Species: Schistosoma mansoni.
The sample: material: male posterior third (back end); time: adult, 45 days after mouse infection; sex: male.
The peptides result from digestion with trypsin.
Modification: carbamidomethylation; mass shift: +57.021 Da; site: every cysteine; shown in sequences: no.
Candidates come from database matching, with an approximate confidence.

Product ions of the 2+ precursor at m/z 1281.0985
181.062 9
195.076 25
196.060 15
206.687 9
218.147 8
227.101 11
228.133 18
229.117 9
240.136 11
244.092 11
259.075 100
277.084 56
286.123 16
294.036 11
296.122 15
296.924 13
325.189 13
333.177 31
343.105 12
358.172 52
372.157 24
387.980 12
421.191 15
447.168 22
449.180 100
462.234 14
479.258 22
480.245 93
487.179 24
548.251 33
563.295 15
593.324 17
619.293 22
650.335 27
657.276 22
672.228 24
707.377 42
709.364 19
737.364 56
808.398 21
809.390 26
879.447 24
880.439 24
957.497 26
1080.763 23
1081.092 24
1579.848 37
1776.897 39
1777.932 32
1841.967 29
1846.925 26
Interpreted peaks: y3 at 333.177 | y4 at 480.245 | y5 at 593.324 | y6 at 707.377 | b2 at 277.084 | y4-18 at 462.234 | b2-18 at 259.075 | b3-18 at 372.157 | b4-18 at 487.179 | b6-64 at 657.276 | internal-PLN at 325.189 | internal-PGPLN at 479.258
Possible sequences:
1. EM(+15.99)LDESPGPLNFTM(+15.99)FINLFGEK | 60%
Neutral mass: 2560.182 Da